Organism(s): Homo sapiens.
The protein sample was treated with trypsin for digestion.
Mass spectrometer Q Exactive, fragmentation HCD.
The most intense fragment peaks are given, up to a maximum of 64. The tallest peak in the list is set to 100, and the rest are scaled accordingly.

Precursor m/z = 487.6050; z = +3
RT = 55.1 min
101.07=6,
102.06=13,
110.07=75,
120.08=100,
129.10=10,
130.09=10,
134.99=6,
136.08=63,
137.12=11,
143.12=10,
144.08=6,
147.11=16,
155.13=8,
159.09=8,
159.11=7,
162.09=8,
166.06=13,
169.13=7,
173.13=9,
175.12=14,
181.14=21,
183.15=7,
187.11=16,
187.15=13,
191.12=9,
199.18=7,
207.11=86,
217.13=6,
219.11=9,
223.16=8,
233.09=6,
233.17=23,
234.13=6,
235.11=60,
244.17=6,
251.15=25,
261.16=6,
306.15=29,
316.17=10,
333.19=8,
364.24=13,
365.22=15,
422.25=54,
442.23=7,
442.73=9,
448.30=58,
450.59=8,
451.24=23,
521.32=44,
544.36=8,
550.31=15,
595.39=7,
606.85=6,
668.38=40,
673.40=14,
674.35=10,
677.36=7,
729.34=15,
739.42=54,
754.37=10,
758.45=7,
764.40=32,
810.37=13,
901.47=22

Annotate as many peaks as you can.
  110.07 imm. H
  120.08 imm. F
  181.14 y1
  233.17 a2
  261.16 b2
  442.23 y8-H2O^2
  442.73 y8-NH3^2
  448.30 y4
  451.24 y8^2
  674.35 y12^2
  677.36 y6
  764.40 y7
  901.47 y8

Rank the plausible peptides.
IFSVIHSNDPVAR[Label:13C(6)]
Match confidence: almost certain, 99%
Alternatives: none close

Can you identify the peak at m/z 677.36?
mz=677.36; ion=y6; description=the last 6 residues (NDPVAR), charge 1+

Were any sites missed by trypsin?
There are none.

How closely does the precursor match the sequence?
The mass error is +3.6 ppm, as the calculated m/z is 487.6032.